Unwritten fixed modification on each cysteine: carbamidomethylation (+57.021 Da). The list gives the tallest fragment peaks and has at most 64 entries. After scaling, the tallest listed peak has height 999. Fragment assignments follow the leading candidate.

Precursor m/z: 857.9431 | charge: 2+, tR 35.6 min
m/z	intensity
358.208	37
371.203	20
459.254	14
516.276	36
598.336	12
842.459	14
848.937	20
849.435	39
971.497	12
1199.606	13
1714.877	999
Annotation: 358.208 (y3 +PNK), 459.254 (y4 +T), 516.276 (y5 +G), 371.203 (b3 +RVD), 598.336 (b5 +NL), 842.459 (b7 +MI), 971.497 (b8 +E), 1199.606 (b10 +LD), 848.937 (p-H2O^2), 849.435 (p-NH3^2), 1714.877 (p)
Call: RVDNLMIELDGTPNK (confident, 99%)
Mods: none
Elemental formula: C72H123N21O25S
Calculated mass: 1713.8720 Da
Bond coverage: 7 of 14
Protein: Enolase (eno, B8GW68)
Position in protein: 89-103
Measured neutral mass: 1713.872 Da

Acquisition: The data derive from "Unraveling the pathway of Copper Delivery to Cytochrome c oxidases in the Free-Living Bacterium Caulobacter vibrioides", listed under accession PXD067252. Species sampled: Caulobacter vibrioides NA1000. Recorded for this sample: strain: NA1000; material: whole cells. For digestion, trypsin was used. MS instrument: timsTOF Pro.